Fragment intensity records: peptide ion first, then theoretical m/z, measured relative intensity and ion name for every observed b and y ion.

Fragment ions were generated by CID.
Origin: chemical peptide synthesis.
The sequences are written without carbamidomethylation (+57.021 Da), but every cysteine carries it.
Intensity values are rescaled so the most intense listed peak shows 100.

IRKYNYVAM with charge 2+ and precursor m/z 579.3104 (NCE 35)
221.095 ... 13.6 <y(2)>
270.192 ... 7.4 <b(2)>
320.164 ... 2.5 <y(3)>
338.200 ... 2.5 <b(5)++>
398.287 ... 6.2 <b(3)>
419.732 ... 7.4 <b(6)++>
444.718 ... 2.5 <y(7)++>
469.266 ... 97.5 <b(7)++>
483.227 ... 8.6 <y(4)>
504.785 ... 100.0 <b(8)++>
522.768 ... 4.9 <y(8)++>
561.351 ... 58.0 <b(4)>
675.394 ... 13.6 <b(5)>
760.333 ... 1.2 <y(6)>
838.457 ... 17.3 <b(6)>
888.428 ... 4.9 <y(7)>
937.525 ... 42.0 <b(7)>
1008.562 ... 4.9 <b(8)>

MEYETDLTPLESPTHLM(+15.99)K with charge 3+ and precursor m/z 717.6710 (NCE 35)
261.090 ... 8.0 <b(2)>
415.215 ... 1.0 <y(7)++>
424.154 ... 3.0 <b(3)>
553.196 ... 4.0 <b(4)>
584.805 ... 12.0 <y(10)++>
635.329 ... 4.0 <y(11)++>
654.244 ... 2.0 <b(5)>
691.871 ... 5.0 <y(12)++>
742.392 ... 2.0 <y(6)>
749.385 ... 6.0 <y(13)++>
769.271 ... 1.0 <b(6)>
799.908 ... 23.0 <y(14)++>
829.424 ... 3.0 <y(7)>
864.430 ... 17.0 <y(15)++>
882.355 ... 1.0 <b(7)>
945.961 ... 100.0 <y(16)++>
958.466 ... 1.0 <y(8)>
983.403 ... 2.0 <b(8)>
1002.950 ... 1.0 <b(17)++>
1010.483 ... 13.0 <y(17)++>
1168.603 ... 3.0 <y(10)>

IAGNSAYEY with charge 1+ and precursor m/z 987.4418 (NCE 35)
311.124 ... 5.9 <y(2)>
356.193 ... 11.8 <b(4)>
443.225 ... 5.9 <b(5)>
474.187 ... 14.7 <y(3)>
514.262 ... 32.3 <b(6)>
545.224 ... 8.8 <y(4)>
632.256 ... 55.9 <y(5)>
677.325 ... 38.2 <b(7)>
746.299 ... 5.9 <y(6)>
803.321 ... 52.9 <y(7)>
806.368 ... 100.0 <b(8)>
874.358 ... 14.7 <y(8)>

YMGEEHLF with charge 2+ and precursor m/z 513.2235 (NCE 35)
166.086 ... 1.0 <y(1)>
279.170 ... 1.0 <y(2)>
295.111 ... 16.0 <b(2)>
352.133 ... 2.0 <b(3)>
374.142 ... 2.0 <b(6)++>
416.229 ... 4.0 <y(3)>
430.684 ... 4.0 <b(7)++>
431.692 ... 2.0 <y(7)++>
481.175 ... 7.0 <b(4)>
545.272 ... 4.0 <y(4)>
674.314 ... 2.0 <y(5)>
731.336 ... 100.0 <y(6)>
747.277 ... 3.0 <b(6)>
860.361 ... 5.0 <b(7)>
862.376 ... 5.0 <y(7)>

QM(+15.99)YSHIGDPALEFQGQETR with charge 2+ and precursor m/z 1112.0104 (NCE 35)
590.289 ... 3.6 <y(5)>
695.833 ... 2.4 <y(12)++>
718.348 ... 2.4 <y(6)>
776.340 ... 3.6 <b(6)>
849.416 ... 2.4 <y(15)++>
865.416 ... 10.8 <y(7)>
892.932 ... 2.4 <y(16)++>
948.388 ... 18.1 <b(8)>
974.431 ... 2.4 <b(17)++>
994.459 ... 7.2 <y(8)>
1275.633 ... 100.0 <y(11)>
1358.604 ... 1.2 <b(12)>
1390.660 ... 2.4 <y(12)>
1447.681 ... 19.3 <y(13)>
1560.765 ... 6.0 <y(14)>

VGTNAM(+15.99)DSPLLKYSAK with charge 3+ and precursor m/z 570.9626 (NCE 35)
258.145 ... 2.9 <b(3)>
298.674 ... 1.4 <y(5)++>
355.216 ... 8.7 <y(6)++>
372.188 ... 1.4 <b(4)>
443.225 ... 2.9 <b(5)>
460.284 ... 17.4 <y(8)++>
468.245 ... 7.2 <y(4)>
503.800 ... 71.0 <y(9)++>
561.314 ... 13.0 <y(10)++>
596.340 ... 5.8 <y(5)>
634.831 ... 60.9 <y(11)++>
670.350 ... 52.2 <y(12)++>
705.287 ... 10.1 <b(7)>
709.424 ... 5.8 <y(6)>
727.371 ... 53.6 <y(13)++>
777.895 ... 53.6 <y(14)++>
782.887 ... 4.3 <b(15)++>
792.319 ... 1.4 <b(8)>
806.406 ... 100.0 <y(15)++>
822.508 ... 1.4 <y(7)>
919.561 ... 4.3 <y(8)>
1006.593 ... 1.4 <y(9)>

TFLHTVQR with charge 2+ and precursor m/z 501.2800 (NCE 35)
175.119 ... 10.0 <y(1)>
249.123 ... 50.0 <b(2)>
250.137 ... 5.0 <b(4)++>
252.150 ... 3.0 <y(4)++>
300.661 ... 1.0 <b(5)++>
303.178 ... 10.0 <y(2)>
320.680 ... 51.0 <y(5)++>
362.207 ... 10.0 <b(3)>
377.222 ... 100.0 <y(6)++>
402.246 ... 24.0 <y(3)>
450.756 ... 24.0 <y(7)++>
600.314 ... 15.0 <b(5)>
640.353 ... 98.0 <y(5)>
699.382 ... 5.0 <b(6)>
753.437 ... 68.0 <y(6)>
827.441 ... 9.0 <b(7)>

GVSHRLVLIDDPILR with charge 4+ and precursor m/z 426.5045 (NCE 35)
175.119 ... 3.0 <y(1)>
201.147 ... 1.0 <y(3)++>
249.674 ... 71.0 <y(4)++>
288.203 ... 75.0 <y(2)>
307.187 ... 9.0 <y(5)++>
325.690 ... 1.0 <b(6)++>
364.701 ... 9.0 <y(6)++>
375.224 ... 3.0 <b(7)++>
381.188 ... 2.0 <b(4)>
401.287 ... 23.0 <y(3)>
402.559 ... 22.0 <b(11)+++>
431.767 ... 10.0 <b(8)++>
434.910 ... 19.0 <b(12)+++>
472.605 ... 18.0 <b(13)+++>
487.296 ... 2.0 <y(12)+++>
488.309 ... 19.0 <b(9)++>
498.340 ... 23.0 <y(4)>
510.300 ... 3.0 <b(14)+++>
516.307 ... 5.0 <y(13)+++>
545.822 ... 37.0 <b(10)++>
603.336 ... 100.0 <b(11)++>
613.367 ... 3.0 <y(5)>
651.862 ... 67.0 <b(12)++>
708.404 ... 4.0 <b(13)++>

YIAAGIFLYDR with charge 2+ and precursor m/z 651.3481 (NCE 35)
277.155 ... 23.0 <b(2)>
348.192 ... 17.0 <b(3)>
419.229 ... 8.0 <b(4)>
476.250 ... 8.0 <b(5)>
477.756 ... 2.0 <y(8)++>
513.274 ... 12.0 <y(9)++>
566.293 ... 42.0 <y(4)>
569.816 ... 4.0 <y(10)++>
589.334 ... 3.0 <b(6)>
736.403 ... 19.0 <b(7)>
826.446 ... 26.0 <y(6)>
883.467 ... 58.0 <y(7)>
954.504 ... 32.0 <y(8)>
1025.542 ... 100.0 <y(9)>
1138.625 ... 1.0 <y(10)>

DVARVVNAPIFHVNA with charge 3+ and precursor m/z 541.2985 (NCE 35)
204.098 ... 2.0 <y(2)>
215.103 ... 9.0 <b(2)>
303.166 ... 2.0 <y(3)>
320.692 ... 6.0 <b(6)++>
377.714 ... 14.0 <b(7)++>
399.219 ... 100.0 <y(7)++>
413.233 ... 71.0 <b(8)++>
434.737 ... 14.0 <y(8)++>
440.225 ... 3.0 <y(4)>
442.241 ... 5.0 <b(4)>
461.759 ... 8.0 <b(9)++>
491.759 ... 9.0 <y(9)++>
518.301 ... 12.0 <b(10)++>
587.294 ... 15.0 <y(5)>
591.835 ... 2.0 <b(11)++>
640.378 ... 9.0 <b(6)>
660.365 ... 5.0 <b(12)++>
668.878 ... 4.0 <y(12)++>
700.378 ... 10.0 <y(6)>
704.396 ... 53.0 <y(13)++>
709.899 ... 15.0 <b(13)++>
753.931 ... 1.0 <y(14)++>
754.421 ... 12.0 <b(7)>
766.920 ... 30.0 <b(14)++>
797.430 ... 78.0 <y(7)>
825.458 ... 47.0 <b(8)>
868.468 ... 6.0 <y(8)>
982.510 ... 6.0 <y(9)>

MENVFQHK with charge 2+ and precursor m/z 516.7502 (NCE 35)
261.090 ... 44.0 <b(2)>
280.153 ... 2.0 <y(4)++>
284.172 ... 17.0 <y(2)>
375.133 ... 39.0 <b(3)>
386.709 ... 39.0 <y(6)++>
412.230 ... 13.0 <y(3)>
443.697 ... 13.0 <b(7)++>
451.230 ... 51.0 <y(7)++>
474.202 ... 23.0 <b(4)>
559.299 ... 97.0 <y(4)>
621.270 ... 4.0 <b(5)>
658.367 ... 30.0 <y(5)>
749.329 ... 9.0 <b(6)>
772.410 ... 100.0 <y(6)>
886.388 ... 18.0 <b(7)>
901.453 ... 21.0 <y(7)>

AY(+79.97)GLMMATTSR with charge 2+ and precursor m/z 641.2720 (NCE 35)
262.151 ... 7.0 <y(2)>
315.074 ... 20.0 <b(2)>
363.199 ... 22.0 <y(3)>
372.096 ... 26.0 <b(3)>
399.186 ... 1.0 <y(7)++>
464.246 ... 58.0 <y(4)>
484.239 ... 3.0 <y(9)++>
485.180 ... 44.0 <b(4)>
535.283 ... 82.0 <y(5)>
605.753 ... 7.0 <y(10)++>
616.220 ... 47.0 <b(5)>
666.324 ... 96.0 <y(6)>
747.261 ... 44.0 <b(6)>
797.364 ... 100.0 <y(7)>
818.298 ... 32.0 <b(7)>
910.448 ... 10.0 <y(8)>
919.345 ... 9.0 <b(8)>
967.470 ... 45.0 <y(9)>
1020.393 ... 14.0 <b(9)>
1107.425 ... 5.0 <b(10)>

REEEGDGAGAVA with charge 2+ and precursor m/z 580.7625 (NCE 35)
189.123 ... 3.0 <y(2)>
451.186 ... 1.0 <b(9)++>
486.704 ... 26.0 <b(10)++>
536.239 ... 100.0 <b(11)++>
716.285 ... 1.0 <b(6)>
844.343 ... 3.0 <b(8)>
901.365 ... 1.0 <b(9)>
972.402 ... 23.0 <b(10)>

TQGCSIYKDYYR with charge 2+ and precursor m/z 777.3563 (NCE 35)
230.114 ... 5.0 <b(2)>
287.135 ... 6.0 <b(3)>
338.182 ... 6.0 <y(2)>
447.166 ... 4.0 <b(4)>
469.724 ... 3.0 <b(8)++>
501.246 ... 75.0 <y(3)>
510.761 ... 4.0 <y(7)++>
534.198 ... 1.0 <b(5)>
554.277 ... 3.0 <y(8)++>
608.769 ... 1.0 <b(10)++>
616.273 ... 40.0 <y(4)>
634.292 ... 12.0 <y(9)++>
647.282 ... 4.0 <b(6)>
662.803 ... 100.0 <y(10)++>
726.832 ... 12.0 <y(11)++>
744.367 ... 40.0 <y(5)>
810.345 ... 2.0 <b(7)>
907.431 ... 88.0 <y(6)>
938.440 ... 3.0 <b(8)>
1020.515 ... 23.0 <y(7)>
1053.467 ... 45.0 <b(9)>
1107.547 ... 36.0 <y(8)>
1216.530 ... 6.0 <b(10)>
1267.578 ... 10.0 <y(9)>
1324.599 ... 54.0 <y(10)>
1379.594 ... 6.0 <b(11)>